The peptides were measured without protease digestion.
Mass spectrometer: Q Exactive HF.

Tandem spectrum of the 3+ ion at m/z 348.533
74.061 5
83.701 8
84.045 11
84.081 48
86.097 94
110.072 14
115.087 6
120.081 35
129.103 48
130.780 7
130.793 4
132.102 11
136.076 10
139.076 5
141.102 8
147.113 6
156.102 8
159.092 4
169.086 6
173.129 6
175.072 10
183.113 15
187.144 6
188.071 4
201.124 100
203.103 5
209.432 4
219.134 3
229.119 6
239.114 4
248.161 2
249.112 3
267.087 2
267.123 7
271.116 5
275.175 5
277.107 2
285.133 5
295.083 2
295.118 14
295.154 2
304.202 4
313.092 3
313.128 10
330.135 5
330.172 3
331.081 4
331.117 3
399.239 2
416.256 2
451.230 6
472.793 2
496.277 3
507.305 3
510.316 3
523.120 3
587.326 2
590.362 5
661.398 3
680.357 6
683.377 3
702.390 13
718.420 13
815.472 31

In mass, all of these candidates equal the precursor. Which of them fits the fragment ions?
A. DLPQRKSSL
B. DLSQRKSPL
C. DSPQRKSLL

Best fit: A
Matched b and y ions by option: 6 for A, 3 for B and 1 for C.

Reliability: 98%
Assigned peaks:
201.124  a2
86.097  L/I immonium
84.081  K-NH3 immonium
815.472  y7
718.420  y6
132.102  y1
84.045  Q-NH3 immonium
229.119  b2
590.362  y5
219.134  y2
510.316  internal-PQRK
399.239  y7-H2O 2+